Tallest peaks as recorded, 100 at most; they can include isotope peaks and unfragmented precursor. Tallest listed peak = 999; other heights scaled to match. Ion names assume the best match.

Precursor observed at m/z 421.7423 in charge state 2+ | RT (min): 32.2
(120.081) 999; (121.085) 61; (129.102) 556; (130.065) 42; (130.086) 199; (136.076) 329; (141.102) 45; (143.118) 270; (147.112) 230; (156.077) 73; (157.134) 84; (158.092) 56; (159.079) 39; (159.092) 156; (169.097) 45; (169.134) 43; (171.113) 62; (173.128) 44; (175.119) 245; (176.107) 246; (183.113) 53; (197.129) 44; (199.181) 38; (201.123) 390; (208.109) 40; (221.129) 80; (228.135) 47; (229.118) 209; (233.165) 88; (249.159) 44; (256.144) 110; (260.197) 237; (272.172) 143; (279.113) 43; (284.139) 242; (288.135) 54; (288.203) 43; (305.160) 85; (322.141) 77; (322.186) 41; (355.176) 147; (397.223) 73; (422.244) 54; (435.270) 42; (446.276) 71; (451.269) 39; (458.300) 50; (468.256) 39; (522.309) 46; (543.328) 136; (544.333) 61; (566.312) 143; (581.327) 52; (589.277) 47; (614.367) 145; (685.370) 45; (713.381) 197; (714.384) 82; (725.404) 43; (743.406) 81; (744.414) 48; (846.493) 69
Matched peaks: 147.112: y1; 260.197: y2; 446.276: y3; 543.328: y4; 272.172: y4++; 614.367: y5; 743.406: y6; 229.118: b2; 129.102: y1-H2O; 130.086: y1-NH3; 725.404: y6-H2O; 201.123: a2; 355.176: APW internal; 397.223: PWI internal; 159.092: imm W; 544.333: y4 M+1; 744.414: y6 M+1
Possible sequences:
  VEAPWIK (very high)
Modified residues: none
Formula: C41H63N9O10
Theoretical neutral mass: 841.4698 Da
Matched intensity: 38%
Backbone bonds with an ion: 6 of 6
Protein: D-amino-acid oxidase (Dao, P18894)
Protein positions: 203-209
Species: Mus musculus
Neutral mass: 841.470 Da
Cleavage: one end was not made by the enzyme
Stretches of unproven order: none

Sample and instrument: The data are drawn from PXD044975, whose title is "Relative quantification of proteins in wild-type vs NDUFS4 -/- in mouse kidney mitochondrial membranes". Sample species: Mus musculus. Experimental condition: material: kidney mitochondrial membranes; genotype: wild type; health: healthy; time: age 4-5 weeks. Cleavage enzyme: trypsin. Run on Q Exactive HF, fragmented with HCD.